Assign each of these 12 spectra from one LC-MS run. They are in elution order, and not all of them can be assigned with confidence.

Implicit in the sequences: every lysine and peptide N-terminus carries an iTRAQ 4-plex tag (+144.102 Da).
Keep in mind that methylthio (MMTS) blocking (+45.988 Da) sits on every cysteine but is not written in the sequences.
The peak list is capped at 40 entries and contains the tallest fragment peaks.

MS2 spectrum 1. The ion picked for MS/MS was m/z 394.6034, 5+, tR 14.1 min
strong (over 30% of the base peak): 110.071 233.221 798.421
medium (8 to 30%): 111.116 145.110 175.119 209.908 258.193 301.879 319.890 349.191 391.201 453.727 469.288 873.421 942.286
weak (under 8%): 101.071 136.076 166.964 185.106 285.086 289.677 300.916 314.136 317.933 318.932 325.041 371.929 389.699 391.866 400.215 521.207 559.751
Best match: none found

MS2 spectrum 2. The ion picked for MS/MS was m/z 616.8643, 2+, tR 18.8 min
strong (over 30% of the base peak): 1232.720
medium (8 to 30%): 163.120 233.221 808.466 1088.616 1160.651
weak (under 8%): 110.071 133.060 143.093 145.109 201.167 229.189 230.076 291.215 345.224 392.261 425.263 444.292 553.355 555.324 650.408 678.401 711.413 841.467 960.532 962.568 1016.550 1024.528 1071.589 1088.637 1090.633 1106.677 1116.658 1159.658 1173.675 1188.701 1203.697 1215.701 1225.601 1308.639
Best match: SSKSYTK (prob. 30%)
Explained peaks: {"145.11": "cleaved tag", "291.22": "y1", "392.26": "y2", "555.32": "y3", "650.41": "a4", "678.40": "b4", "841.47": "b5", "1232.72": "precursor"}

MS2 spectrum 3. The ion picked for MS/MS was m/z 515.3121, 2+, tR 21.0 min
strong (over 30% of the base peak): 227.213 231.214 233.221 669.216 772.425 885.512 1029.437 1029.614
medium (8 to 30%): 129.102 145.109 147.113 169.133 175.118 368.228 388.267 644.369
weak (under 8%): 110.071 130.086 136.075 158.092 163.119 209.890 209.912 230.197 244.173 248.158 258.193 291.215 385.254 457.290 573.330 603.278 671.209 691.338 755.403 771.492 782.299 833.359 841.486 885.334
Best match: LQASTPLR (prob. 85%)
Modifications: only the fixed ones; Chemical formula: C42[13C]3H80N13[15N]O13; Explained intensity: 38%; Bonds covered: 5 of 7; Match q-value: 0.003; Stretches of unproven order: S4-T5, P6-L7
Explained peaks: {"145.11": "cleaved tag", "158.09": "y1-17", "175.12": "y1", "230.20": "a1", "258.19": "b1", "368.23": "y3-17", "385.25": "y3", "457.29": "b3", "573.33": "y5", "644.37": "y6", "755.40": "y7-17", "772.43": "y7", "1029.61": "precursor"}

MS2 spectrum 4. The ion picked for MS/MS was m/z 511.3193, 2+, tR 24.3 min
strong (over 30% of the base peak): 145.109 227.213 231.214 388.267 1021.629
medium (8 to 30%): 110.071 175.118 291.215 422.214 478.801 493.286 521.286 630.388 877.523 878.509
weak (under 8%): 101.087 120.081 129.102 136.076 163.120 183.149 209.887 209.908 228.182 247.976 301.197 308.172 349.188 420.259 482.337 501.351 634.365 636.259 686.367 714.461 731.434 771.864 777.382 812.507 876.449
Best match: YGGVLPK (prob. 80%)
Explained peaks: {"136.08": "Imm-Y", "145.11": "cleaved tag", "291.22": "y1", "308.17": "b1", "388.27": "y2", "422.21": "b3", "493.29": "a4", "501.35": "y3", "521.29": "b4", "634.37": "b5", "714.46": "y6", "1021.63": "precursor"}

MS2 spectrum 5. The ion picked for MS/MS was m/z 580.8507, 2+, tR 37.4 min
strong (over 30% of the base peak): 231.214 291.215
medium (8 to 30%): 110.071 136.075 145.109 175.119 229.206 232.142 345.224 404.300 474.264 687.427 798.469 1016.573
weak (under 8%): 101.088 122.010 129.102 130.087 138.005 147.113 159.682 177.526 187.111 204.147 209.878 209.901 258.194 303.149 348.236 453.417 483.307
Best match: SIEPWLK (prob. 80%)
Explained peaks: {"145.11": "cleaved tag", "204.15": "a1", "232.14": "b1", "291.22": "y1", "345.22": "b2", "404.30": "y2", "474.26": "b3", "687.43": "y4", "798.47": "y5-18"}

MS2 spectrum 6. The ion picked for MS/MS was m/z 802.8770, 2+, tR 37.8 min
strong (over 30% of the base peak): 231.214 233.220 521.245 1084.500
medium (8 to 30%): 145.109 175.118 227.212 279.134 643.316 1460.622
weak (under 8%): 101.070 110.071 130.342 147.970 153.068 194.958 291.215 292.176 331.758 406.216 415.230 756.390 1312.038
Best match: FNDPQTDYSAFR (prob. 85%)
Modifications: only the fixed ones; Chemical formula: C69[13C]3H101N18[15N]O23; Explained intensity: 52%; Bonds covered: 5 of 11; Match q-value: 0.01; Organism: Triticum turgidum; Stretches of unproven order: P4-D7, Y8-F11
Explained peaks: {"101.07": "Imm-Q", "145.11": "cleaved tag", "175.12": "y1", "292.18": "b1", "406.22": "b2", "521.25": "b3", "643.32": "y5", "1084.50": "y9"}

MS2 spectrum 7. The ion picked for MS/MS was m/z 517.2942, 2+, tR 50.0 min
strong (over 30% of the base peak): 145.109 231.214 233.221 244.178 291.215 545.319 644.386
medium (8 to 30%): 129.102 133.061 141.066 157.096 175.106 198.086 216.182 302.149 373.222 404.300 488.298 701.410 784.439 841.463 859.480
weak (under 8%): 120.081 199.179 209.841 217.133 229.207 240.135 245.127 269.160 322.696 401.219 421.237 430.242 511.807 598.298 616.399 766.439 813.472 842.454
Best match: not identified

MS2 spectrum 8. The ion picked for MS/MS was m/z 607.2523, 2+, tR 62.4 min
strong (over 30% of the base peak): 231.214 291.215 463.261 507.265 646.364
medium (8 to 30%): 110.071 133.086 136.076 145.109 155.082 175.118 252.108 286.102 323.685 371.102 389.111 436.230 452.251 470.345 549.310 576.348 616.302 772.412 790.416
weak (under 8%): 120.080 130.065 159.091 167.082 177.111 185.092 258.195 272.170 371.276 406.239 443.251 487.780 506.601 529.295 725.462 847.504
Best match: none found
Several fragments fit a peptide of similar m/z: GAYAVPSLATAVLGDK (3+, m/z 607.68): y1 291.22, y2 406.24, b3 436.23, y3 463.26, b4 507.27, y4 576.35, b7 790.42, y7 847.50

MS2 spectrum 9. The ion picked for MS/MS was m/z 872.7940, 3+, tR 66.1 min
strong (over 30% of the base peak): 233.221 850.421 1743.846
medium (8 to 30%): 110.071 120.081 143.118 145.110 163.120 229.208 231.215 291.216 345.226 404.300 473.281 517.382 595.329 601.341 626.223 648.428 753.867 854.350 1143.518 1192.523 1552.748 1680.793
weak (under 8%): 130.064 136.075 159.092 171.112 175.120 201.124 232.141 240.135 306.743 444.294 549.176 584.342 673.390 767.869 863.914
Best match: no reliable match

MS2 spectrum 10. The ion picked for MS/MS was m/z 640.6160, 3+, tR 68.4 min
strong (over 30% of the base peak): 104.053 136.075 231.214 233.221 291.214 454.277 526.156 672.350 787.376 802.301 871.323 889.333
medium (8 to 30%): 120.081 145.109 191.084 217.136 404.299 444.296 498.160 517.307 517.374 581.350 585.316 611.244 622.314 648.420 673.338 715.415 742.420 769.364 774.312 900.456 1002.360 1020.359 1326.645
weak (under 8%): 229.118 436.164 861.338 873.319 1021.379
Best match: not identified

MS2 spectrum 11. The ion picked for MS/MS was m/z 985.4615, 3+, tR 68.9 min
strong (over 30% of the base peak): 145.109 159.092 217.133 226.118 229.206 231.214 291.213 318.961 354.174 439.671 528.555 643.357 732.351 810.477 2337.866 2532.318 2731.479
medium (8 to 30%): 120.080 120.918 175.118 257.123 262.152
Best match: not identified

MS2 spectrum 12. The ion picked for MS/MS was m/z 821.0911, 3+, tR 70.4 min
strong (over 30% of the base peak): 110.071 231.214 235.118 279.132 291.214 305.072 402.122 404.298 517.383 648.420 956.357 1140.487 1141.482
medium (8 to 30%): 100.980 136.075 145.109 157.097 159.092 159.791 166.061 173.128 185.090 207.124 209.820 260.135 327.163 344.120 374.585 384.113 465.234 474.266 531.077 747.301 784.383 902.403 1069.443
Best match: unknown

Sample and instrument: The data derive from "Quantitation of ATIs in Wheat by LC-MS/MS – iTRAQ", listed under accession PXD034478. Organisms in this study: Triticum aestivum and Triticum turgidum subsp. durum. Amylase/trypsin inhibitors (ATIs) were silenced in common wheat (Bobwhite, by RNAi) and durum wheat (Svevo, by CRISPR-Cas9 editing), and controls and silenced lines were compared by several LC-MS/MS quantitation approaches. In this iTRAQ dataset each durum or common wheat repetition combined the control cultivar (two channels) and one silenced line (two channels) in a 4-plex, fractionated into 12 high-pH fractions. The proteins were cleaved with trypsin. Note that the instrument was Q Exactive HF.